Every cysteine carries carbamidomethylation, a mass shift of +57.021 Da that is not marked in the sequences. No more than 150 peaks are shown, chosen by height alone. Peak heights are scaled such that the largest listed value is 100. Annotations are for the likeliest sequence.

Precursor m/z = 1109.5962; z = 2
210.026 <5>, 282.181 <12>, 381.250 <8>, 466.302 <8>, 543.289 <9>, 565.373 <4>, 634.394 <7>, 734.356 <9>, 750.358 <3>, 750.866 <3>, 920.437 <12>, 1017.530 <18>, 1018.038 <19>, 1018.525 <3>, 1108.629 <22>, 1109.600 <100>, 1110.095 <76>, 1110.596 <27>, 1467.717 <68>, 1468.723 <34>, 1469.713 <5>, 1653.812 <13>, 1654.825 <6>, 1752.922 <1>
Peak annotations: 543.289 y5; 1467.717 y13; 734.356 y13^2; 1653.812 y15; 1752.922 y16; 1017.530 y19^2; 282.181 b3; 466.302 b5; 565.373 b6; 634.394 b7-18; 1109.600 prec^2; 381.250 internal-PLAV; 1018.038 y19^2+i; 1110.095 prec^2+i; 1110.596 prec^2+2i; 1468.723 y13+i; 1654.825 y15+i
Possible peptides:
1) ALPLAVSVPSHCALMKPAAER (90%)
From protein: Malonyl CoA-acyl carrier protein transacylase (fabD, Q88LL7)
Residues: 192-212
Order not shown by the fragments: A1-L2, L4-A5, S7-V8, P9-K16, P17-R21

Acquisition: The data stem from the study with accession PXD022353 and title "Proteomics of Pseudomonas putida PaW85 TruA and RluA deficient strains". Species of origin: Pseudomonas putida KT2440. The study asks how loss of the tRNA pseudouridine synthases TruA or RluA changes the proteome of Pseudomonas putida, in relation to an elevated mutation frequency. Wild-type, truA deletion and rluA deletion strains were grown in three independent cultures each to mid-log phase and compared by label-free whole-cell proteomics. Recorded for this sample: strain: PaW85 (KT2440 isogenic); material: whole cells; genotype: wild type; medium: M9 glucose + casamino acids; time: mid-log phase. The protein sample was treated with trypsin for digestion. Data were collected on LTQ Orbitrap XL.